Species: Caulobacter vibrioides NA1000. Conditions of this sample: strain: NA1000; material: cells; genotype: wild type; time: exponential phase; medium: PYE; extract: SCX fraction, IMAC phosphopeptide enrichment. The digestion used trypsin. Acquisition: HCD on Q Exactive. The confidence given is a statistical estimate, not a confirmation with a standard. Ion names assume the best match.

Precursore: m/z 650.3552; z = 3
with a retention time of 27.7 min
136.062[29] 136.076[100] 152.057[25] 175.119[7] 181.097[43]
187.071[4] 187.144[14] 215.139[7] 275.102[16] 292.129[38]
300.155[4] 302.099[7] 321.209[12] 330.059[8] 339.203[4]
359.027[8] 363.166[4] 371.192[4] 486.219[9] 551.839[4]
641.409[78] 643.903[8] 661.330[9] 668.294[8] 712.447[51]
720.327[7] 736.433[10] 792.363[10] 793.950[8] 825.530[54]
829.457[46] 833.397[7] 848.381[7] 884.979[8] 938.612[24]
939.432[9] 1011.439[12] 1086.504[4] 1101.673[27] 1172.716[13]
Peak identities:
136.076	Imm-Y
187.071	internal AD
275.102	b(2)-NH3
292.129	b(2)
300.155	internal GEL
302.099	internal DGE
321.209	y(5)(2+)
363.166	b(3)
371.192	internal GELA
641.409	y(5)
712.447	y(6)
736.433	y(13)(2+)
793.950	y(14)(2+)
825.530	y(7)
829.457	y(15)(2+)
848.381	b(8)
884.979	y(16)-NH3(2+)
938.612	y(8)
1011.439	b(9)
1101.673	y(9)
1172.716	y(10)
Call: YQADGELAYILAPQRLK [99%]
Modifications: none
Error: +1.0 ppm
Intensity explained: 70%
From protein: Large ribosomal subunit protein uL2 (rplB, B8H4D7)
Organism: Caulobacter vibrioides
Measured neutral mass: 1948.044 Da
Order not shown by the fragments: Y1-Q2, G5-L7, P13-K17